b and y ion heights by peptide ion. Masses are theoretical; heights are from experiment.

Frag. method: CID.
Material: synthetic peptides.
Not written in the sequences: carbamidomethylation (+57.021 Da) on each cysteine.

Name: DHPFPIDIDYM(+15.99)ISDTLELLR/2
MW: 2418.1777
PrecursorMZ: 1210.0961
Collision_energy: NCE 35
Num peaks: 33
350.146 4 b3
401.287 11 y3
497.214 54 b4
530.330 11 y4
594.267 6 b5
603.824 5 y10++
680.798 9 b11++
685.355 6 y11++
707.351 26 b6
744.461 95 y6
799.411 7 y13++
822.378 59 b7
859.488 18 y7
888.893 2 b15++
913.466 2 y15++
935.462 35 b8
946.520 68 y8
961.993 18 y16++
1009.956 11 b17++
1050.489 64 b9
1059.604 30 y9
1066.498 15 b18++
1213.552 2 b10
1369.703 94 y11
1473.672 75 b12
1484.730 44 y12
1560.704 13 b13
1597.814 75 y13
1675.731 28 b14
1712.841 50 y14
1776.779 1 b15
1825.925 2 y15
1922.978 100 y16

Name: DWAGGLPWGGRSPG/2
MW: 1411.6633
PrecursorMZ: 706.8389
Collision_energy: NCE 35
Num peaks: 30
260.124 3 y3
302.114 3 b2
373.151 3 b3
407.204 2 y8++
416.225 2 y4
430.172 3 b4
473.247 5 y5
487.194 4 b5
492.257 1 y10++
520.767 3 y11++
530.268 15 y6
556.286 15 y12++
577.281 3 b11++
600.278 47 b6
620.797 4 b12++
649.325 6 y13++
669.323 16 b13++
697.330 16 b7
716.347 2 y7
813.400 100 y8
883.410 7 b8
926.484 4 y9
940.431 4 b9
983.506 4 y10
997.453 1 b10
1040.527 10 y11
1111.564 4 y12
1153.554 5 b11
1240.586 13 b12
1337.639 1 b13

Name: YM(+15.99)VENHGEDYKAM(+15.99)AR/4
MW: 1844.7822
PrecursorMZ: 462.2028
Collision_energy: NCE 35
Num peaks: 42
175.119 1 y1
197.099 1 y3++
232.618 1 y4++
246.156 1 y2
252.467 1 y6+++
290.809 1 y7+++
296.665 2 y5++
311.106 10 b2
352.831 1 y9+++
378.197 81 y6++
393.191 2 y3
395.663 6 b6++
398.517 2 y10+++
410.174 4 b3
424.174 2 b7++
435.711 4 y7++
436.531 11 y11+++
464.229 1 y4
479.546 8 y12+++
485.207 1 b12+++
488.695 1 b8++
500.232 3 y8++
512.568 100 y13+++
528.743 16 y9++
539.217 4 b4
546.209 53 b9++
557.897 1 b14+++
561.580 28 y14+++
592.324 1 y5
597.272 2 y10++
627.740 1 b10++
653.260 1 b5
654.294 4 y11++
691.788 1 b11++
718.815 2 y12++
727.306 1 b12++
755.387 1 y6
768.349 1 y13++
790.319 1 b6
847.340 1 b7
1091.410 1 b9
1254.473 1 b10

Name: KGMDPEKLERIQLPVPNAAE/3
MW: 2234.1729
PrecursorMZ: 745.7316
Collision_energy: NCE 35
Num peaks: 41
219.098 1 y2
265.126 1 b5++
290.135 1 y3
317.164 1 b3
393.694 1 b7++
404.178 1 y4
432.191 5 b4
450.236 1 b8++
501.230 19 y5
529.244 1 b5
592.808 1 b10++
600.299 1 y6
604.343 1 y11++
649.350 9 b11++
658.286 2 b6
668.865 1 y12++
697.352 48 y7
713.380 9 b12++
725.407 1 y13++
769.922 16 b13++
786.381 1 b7
789.454 1 y14++
810.436 1 y8
818.448 1 b14++
853.975 1 y15++
867.982 100 b15++
899.466 1 b8
902.502 8 y16++
916.509 2 b16++
938.494 1 y9
973.530 9 b17++
1009.049 26 b18++
1025.536 1 y18++
1028.508 1 b9
1044.567 19 b19++
1051.578 1 y10
1054.046 5 y19++
1184.609 1 b10
1207.679 1 y11
1297.693 1 b11
1336.722 1 y12

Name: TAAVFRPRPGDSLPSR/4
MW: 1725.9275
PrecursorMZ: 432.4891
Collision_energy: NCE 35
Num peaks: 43
173.092 3 b2
175.119 1 y1
180.106 1 y3++
236.648 1 y4++
244.129 1 b3
262.151 1 y2
280.164 1 y5++
323.687 1 b6++
337.677 1 y6++
343.198 1 b4
359.204 7 y3
361.196 1 y10+++
366.188 1 y7++
372.214 1 b7++
390.212 1 b11+++
413.230 1 y11+++
414.714 1 y8++
419.223 1 b12+++
450.264 1 b8++
456.918 1 b13+++
462.253 1 y12+++
472.288 1 y4
489.269 1 b14+++
490.266 1 b5
498.791 1 b9++
518.279 1 b15+++
518.955 100 y14+++
527.301 1 b10++
541.291 1 y10++
542.634 29 y15+++
559.320 1 y5
584.815 1 b11++
619.342 3 y11++
628.331 10 b12++
646.367 1 b6
674.347 1 y6
684.873 3 b13++
731.368 1 y7
733.399 1 b14++
742.410 1 y13++
743.420 1 b7
828.421 1 y8
996.574 1 b9

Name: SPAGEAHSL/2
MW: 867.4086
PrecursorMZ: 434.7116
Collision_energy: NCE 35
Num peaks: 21
132.102 1 y1
185.092 44 b2
219.134 15 y2
256.129 40 b3
278.640 1 y5++
307.151 1 y6++
313.151 8 b4
325.648 10 b7++
342.669 26 y7++
356.193 5 y3
369.164 34 b8++
391.196 100 y8++
427.230 21 y4
442.193 7 b5
513.230 2 b6
556.273 15 y5
613.294 78 y6
650.289 19 b7
684.331 89 y7
737.321 2 b8
781.384 2 y8